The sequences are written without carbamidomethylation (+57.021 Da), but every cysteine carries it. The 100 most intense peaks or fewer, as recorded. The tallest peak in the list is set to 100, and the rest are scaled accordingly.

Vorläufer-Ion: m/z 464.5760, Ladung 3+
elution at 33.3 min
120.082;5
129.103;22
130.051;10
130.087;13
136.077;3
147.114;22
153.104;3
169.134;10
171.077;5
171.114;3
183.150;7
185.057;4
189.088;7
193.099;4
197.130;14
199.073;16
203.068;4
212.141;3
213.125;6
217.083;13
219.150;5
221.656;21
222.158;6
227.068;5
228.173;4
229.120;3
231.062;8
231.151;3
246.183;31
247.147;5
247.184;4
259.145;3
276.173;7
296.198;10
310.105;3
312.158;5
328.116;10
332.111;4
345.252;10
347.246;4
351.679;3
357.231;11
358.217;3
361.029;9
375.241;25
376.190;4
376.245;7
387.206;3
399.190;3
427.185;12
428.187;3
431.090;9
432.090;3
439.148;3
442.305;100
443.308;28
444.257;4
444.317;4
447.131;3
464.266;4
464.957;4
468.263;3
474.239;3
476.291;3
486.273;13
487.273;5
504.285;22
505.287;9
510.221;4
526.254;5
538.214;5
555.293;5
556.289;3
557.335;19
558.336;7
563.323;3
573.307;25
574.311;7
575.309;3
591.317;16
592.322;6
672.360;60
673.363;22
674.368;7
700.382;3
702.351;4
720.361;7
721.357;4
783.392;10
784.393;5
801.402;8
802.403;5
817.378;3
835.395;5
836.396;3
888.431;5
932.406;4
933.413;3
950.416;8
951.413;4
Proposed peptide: KFVESEDDPVVK
Reliability: 0.99
Calculated mass: 1390.6980 Da
Bond coverage: 10 of 11
Protein match: Cyclin-dependent kinase-like 4 (CDKL4, Q5MAI5)
Residues: 34-45
Taxon: Homo sapiens
Measured neutral mass: 1390.706 Da
Marked peaks:
147.114,y1
246.183,y2
345.252,y3
442.305,y4
221.656,y4(2+)
557.335,y5
672.360,y6
801.402,y7
888.431,y8
276.173,b2
375.241,b3
504.285,b4
591.317,b5
720.361,b6
835.395,b7
950.416,b8
129.103,y1-18
130.087,y1-17
228.173,y2-18
783.392,y7-18
259.145,b2-17
357.231,b3-18
358.217,b3-17
486.273,b4-18
573.307,b5-18
702.351,b6-18
351.679,b6-18(2+)
817.378,b7-18
932.406,b8-18
347.246,a3
476.291,a4
563.323,a5
169.134,int PV-28
189.088,int ES-28
197.130,int PV
199.073,int ES-18
203.068,int DD-28
217.083,int ES
219.150,int FV-28
229.120,int VE
231.062,int DD
247.147,int FV
296.198,int PVV
312.158,int DPV
328.116,int DDP
332.111,int SED
376.190,int FVE
427.185,int DDPV
120.082,imm(F)
222.158,y4(2+)+i
247.184,y2+i
376.245,b3+i
428.187,int DDPV+i
443.308,y4+i
487.273,b4-18+i
505.287,b4+i
558.336,y5+i
574.311,b5-18+i
575.309,b5-18+2i
592.322,b5+i
673.363,y6+i
674.368,y6+2i
784.393,y7-18+i
802.403,y7+i
836.396,b7+i
933.413,b8-18+i
951.413,b8+i

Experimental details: Sampled organism(s): Homo sapiens. Enzyme: trypsin. Ions fragmented via HCD.